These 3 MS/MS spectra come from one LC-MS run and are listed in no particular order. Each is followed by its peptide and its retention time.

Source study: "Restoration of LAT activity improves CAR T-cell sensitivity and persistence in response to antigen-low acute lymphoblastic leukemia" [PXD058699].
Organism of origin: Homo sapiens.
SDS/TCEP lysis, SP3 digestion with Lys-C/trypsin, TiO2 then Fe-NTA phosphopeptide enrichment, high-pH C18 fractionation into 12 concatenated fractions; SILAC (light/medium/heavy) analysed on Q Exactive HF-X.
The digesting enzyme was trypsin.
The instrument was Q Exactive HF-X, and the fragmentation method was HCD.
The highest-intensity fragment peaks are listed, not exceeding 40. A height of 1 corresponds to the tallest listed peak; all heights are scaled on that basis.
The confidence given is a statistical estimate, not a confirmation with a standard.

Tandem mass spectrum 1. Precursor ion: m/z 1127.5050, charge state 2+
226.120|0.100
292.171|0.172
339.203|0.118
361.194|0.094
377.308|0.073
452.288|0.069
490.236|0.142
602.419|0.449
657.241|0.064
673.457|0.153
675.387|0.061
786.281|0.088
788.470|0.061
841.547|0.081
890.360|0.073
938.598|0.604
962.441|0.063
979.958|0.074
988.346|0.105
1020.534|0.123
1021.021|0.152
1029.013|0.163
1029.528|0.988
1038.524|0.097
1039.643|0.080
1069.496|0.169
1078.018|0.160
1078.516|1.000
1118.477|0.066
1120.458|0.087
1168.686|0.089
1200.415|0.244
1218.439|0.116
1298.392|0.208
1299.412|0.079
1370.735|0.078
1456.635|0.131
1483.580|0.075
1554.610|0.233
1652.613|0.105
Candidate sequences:
1) R(+6)ES(ph)ES(ph)ESDETPPAAPQLIK(+4): high
Peak labels:
- internal PQ, 226.120
- b2, 292.171
- internal PQL, 339.203
- b3-H3PO4, 361.194
- y3, 377.308
- internal PQLI, 452.288
- b4-H3PO4, 490.236
- y5, 602.419
- b5-H3PO4, 657.241
- y6, 673.457
- b6-H3PO4, 786.281
- y8, 841.547
- b16-H3PO4²⁺, 890.360
- y9, 938.598
- b8-H3PO4, 988.346
- y10, 1039.643
- parent-H3PO4²⁺, 1078.516
- y11, 1168.686
- b10-H3PO4, 1218.439
- b10-H2O, 1298.392
- y13, 1370.735
- b13-H3PO4, 1483.580
- b14-H3PO4, 1554.610
Eluted at 71.4 min

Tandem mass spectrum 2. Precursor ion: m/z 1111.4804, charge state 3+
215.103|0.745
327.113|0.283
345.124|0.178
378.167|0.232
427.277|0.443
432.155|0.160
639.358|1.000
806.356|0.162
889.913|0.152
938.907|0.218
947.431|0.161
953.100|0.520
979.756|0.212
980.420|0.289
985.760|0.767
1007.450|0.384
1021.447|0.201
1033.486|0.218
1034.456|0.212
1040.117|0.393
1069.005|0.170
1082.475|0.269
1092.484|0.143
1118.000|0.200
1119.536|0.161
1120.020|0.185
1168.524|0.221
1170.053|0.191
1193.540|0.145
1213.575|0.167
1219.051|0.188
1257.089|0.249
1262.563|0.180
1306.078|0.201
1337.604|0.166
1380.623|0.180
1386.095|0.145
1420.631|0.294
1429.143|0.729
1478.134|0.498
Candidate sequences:
1) DVYPSC(cam)SSTTASTVGNSSSHNTASQS(ph)PDFVR(+6): very high
Peak labels:
- b2, 215.103
- internal PSC(cam)-H2O, 327.113
- internal PSC(cam), 345.124
- b3, 378.167
- y3, 427.277
- internal PSC(cam)S, 432.155
- y5, 639.358
- y6, 806.356
- y17-H3PO4²⁺, 889.913
- y17²⁺, 938.907
- y28³⁺, 985.760
- y8, 1021.447
- y20-H3PO4²⁺, 1033.486
- y29³⁺, 1040.117
- y21-H3PO4²⁺, 1069.005
- y20²⁺, 1082.475
- y9, 1092.484
- y21²⁺, 1118.000
- y22-H3PO4²⁺, 1119.536
- y22²⁺, 1168.524
- y23-H3PO4²⁺, 1170.053
- y10, 1193.540
- y24-H3PO4²⁺, 1213.575
- y23²⁺, 1219.051
- y25-H3PO4²⁺, 1257.089
- y24²⁺, 1262.563
- y25²⁺, 1306.078
- y27-H3PO4²⁺, 1380.623
- y26²⁺, 1386.095
- y28-H3PO4²⁺, 1429.143
- y28²⁺, 1478.134
Eluted at 65.2 min

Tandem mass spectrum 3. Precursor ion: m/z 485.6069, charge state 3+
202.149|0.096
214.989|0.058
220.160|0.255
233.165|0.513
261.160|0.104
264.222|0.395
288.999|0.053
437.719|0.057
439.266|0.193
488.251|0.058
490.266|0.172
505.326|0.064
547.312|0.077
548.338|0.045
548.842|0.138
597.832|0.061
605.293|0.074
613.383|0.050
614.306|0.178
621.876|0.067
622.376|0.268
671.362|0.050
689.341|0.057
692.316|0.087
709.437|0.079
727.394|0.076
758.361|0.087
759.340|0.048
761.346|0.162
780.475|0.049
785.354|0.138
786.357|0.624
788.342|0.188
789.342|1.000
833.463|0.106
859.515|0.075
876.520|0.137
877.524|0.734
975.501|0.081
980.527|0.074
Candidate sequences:
1) LFSK(+4)PAS(ph)K(+4)EDLK(+4): very high
Peak labels:
- internal SK(+4)-H2O, 202.149
- internal SK(+4), 220.160
- a2, 233.165
- b2, 261.160
- y2, 264.222
- y8-H3PO4²⁺, 439.266
- y8²⁺, 488.251
- y9-H3PO4²⁺, 505.326
- b10-H3PO4²⁺, 547.312
- y10-H3PO4²⁺, 548.842
- y10²⁺, 597.832
- y11-H3PO4²⁺, 622.376
- y11²⁺, 671.362
- y6-H3PO4, 709.437
- y7-H3PO4, 780.475
- y8-H3PO4, 877.524
- y8, 975.501
Eluted at 42.2 min